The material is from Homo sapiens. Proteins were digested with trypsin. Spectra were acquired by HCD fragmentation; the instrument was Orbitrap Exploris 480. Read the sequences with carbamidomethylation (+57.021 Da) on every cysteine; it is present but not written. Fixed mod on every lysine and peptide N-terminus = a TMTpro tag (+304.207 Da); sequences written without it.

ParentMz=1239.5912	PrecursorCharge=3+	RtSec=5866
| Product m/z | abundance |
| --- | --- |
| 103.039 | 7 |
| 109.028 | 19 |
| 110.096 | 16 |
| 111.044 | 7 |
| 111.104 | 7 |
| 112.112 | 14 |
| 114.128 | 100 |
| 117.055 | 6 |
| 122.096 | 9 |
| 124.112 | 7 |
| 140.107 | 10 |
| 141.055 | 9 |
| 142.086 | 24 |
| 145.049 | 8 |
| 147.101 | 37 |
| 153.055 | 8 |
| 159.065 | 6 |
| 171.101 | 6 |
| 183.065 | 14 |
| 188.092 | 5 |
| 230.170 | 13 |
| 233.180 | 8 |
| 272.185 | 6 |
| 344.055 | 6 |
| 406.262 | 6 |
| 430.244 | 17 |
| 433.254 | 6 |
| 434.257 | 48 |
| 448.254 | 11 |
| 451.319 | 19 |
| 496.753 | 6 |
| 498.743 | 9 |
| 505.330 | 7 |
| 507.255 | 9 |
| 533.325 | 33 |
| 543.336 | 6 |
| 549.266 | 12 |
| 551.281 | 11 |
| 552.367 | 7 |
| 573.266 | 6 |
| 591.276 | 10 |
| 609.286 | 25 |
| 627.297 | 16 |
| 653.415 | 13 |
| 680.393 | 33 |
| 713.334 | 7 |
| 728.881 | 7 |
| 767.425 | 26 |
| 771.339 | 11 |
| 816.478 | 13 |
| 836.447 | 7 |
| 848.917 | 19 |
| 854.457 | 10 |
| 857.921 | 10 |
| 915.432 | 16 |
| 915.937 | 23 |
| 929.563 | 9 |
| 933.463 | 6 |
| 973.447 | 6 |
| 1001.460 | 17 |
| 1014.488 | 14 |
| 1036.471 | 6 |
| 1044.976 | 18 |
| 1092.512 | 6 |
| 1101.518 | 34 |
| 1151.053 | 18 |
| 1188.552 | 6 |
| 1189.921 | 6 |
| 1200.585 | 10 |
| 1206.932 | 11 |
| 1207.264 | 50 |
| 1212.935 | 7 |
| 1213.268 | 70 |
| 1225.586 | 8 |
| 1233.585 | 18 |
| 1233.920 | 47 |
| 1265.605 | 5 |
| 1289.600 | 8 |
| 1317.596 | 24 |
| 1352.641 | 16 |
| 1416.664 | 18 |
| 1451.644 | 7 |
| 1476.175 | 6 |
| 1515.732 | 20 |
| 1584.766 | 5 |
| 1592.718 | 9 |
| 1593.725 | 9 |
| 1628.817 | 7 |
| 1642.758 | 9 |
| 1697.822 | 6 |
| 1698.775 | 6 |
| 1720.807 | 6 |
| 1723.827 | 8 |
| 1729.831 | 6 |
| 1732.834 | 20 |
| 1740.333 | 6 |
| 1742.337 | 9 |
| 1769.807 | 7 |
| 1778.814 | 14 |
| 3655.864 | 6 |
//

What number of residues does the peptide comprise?
Peptide length = 26 residues.

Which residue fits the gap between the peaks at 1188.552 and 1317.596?
The gap amounts to 129.044; the matching residue is glutamate (E) at residue mass 129.043.

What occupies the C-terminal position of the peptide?
Lysine, written K.

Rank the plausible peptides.
EVFSSCSSEVVLSGDDEEY[Phospho]QRIYTTK
Conf.: very high, 99%
Next best: none close

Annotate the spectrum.
406.262: a1; 433.254: int. RIY; 434.257: b1; 451.319: y1; 505.330: a2; 533.325: b2; 543.336: y6^2; 552.367: y2; 653.415: y3; 680.393: b3; 728.881: y8^2; 767.425: b4; 816.478: y4; 836.447: b5-H2O; 848.917: y10-H2O^2; 854.457: b5; 857.921: y10^2; 915.432: y11^2; 915.937: y11^2 isotope; 929.563: y5; 1001.460: y13^2; 1014.488: b6; 1036.471: y14-NH3^2; 1044.976: y14^2; 1092.512: y15-H2O^2; 1101.518: b7; 1151.053: y16^2; 1188.552: b8; 1200.585: y17^2; 1206.932: prec-H3PO4^3; 1233.585: prec-H2O^3; 1233.920: prec-NH3^3; 1289.600: a9; 1317.596: b9; 1416.664: b10; 1515.732: b11; 1592.718: y24^2; 1628.817: b12; 1697.822: b13-H2O

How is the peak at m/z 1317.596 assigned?
The signal at m/z 1317.596 corresponds to b9, namely the first 9 residues (EVFSSCSSE), charge 1+.